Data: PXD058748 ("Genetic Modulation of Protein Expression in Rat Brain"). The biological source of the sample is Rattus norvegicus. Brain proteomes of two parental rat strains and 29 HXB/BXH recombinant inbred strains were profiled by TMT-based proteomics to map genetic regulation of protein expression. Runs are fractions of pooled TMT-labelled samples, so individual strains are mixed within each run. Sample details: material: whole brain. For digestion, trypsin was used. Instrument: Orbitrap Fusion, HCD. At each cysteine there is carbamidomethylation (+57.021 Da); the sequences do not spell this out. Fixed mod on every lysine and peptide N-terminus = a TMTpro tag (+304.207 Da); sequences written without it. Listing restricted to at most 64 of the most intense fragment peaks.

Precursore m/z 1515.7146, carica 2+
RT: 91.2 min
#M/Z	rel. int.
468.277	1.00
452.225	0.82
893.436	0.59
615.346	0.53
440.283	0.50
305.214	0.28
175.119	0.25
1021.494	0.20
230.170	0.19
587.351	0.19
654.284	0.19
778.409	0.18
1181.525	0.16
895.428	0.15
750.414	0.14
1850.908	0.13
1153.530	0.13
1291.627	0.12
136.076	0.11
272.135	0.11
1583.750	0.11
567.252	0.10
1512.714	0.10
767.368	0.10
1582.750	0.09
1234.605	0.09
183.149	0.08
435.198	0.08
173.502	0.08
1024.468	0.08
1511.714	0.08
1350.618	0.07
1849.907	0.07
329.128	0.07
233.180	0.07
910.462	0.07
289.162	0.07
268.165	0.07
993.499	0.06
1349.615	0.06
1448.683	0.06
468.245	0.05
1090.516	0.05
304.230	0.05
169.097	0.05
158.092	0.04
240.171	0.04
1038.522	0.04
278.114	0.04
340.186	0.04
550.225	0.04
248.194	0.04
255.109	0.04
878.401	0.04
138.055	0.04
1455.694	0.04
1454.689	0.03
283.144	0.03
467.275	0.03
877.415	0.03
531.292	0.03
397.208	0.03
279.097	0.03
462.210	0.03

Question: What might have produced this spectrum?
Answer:
#1 YFYDQCPAVAGYGPIEQLSDYNR: secure

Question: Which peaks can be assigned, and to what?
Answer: 175.119 is y1 +R; 289.162 is y2 +N; 452.225 is y3 +Y; 567.252 is y4 +D; 654.284 is y5 +S; 767.368 is y6 +L; 895.428 is y7 +Q; 1024.468 is y8 +E; 1234.605 is y10 +PI; 1291.627 is y11 +G; 1454.689 is y12 +Y; 1511.714 is y13 +G; 1582.750 is y14 +A; 1849.907 is y17 +PAV; 468.277 is b1 +Y; 615.346 is b2 +F; 778.409 is b3 +Y; 893.436 is b4 +D; 1021.494 is b5 +Q; 1181.525 is b6 +C; 1349.615 is b8 +PA; 1448.683 is b9 +V; 158.092 is y1-NH3; 272.135 is y2-NH3; 435.198 is y3-NH3; 550.225 is y4-NH3; 877.415 is y7-H2O; 878.401 is y7-NH3; 440.283 is a1; 587.351 is a2; 750.414 is a3; 993.499 is a5; 1153.530 is a6; 169.097 is internal-PA; 268.165 is internal-PAV; 278.114 is internal-YN; 279.097 is internal-YD; 329.128 is internal-CPA; 340.186 is internal-PIE; 397.208 is internal-GPIE; 468.245 is internal-PIEQ; 136.076 is imm. Y; 305.214 is whole tag; 1350.618 is b8 isotope; 1455.694 is y12 isotope; 1512.714 is y13 isotope; 1583.750 is y14 isotope; 1850.908 is y17 isotope

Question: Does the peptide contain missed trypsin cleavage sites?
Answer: Zero.

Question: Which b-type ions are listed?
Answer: b1, b2, b3, b4, b5, b6, b8 and b9.

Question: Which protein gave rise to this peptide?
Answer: Cytochrome b-c1 complex subunit 1, mitochondrial (Uqcrc1, Q68FY0), residues 448 to 470.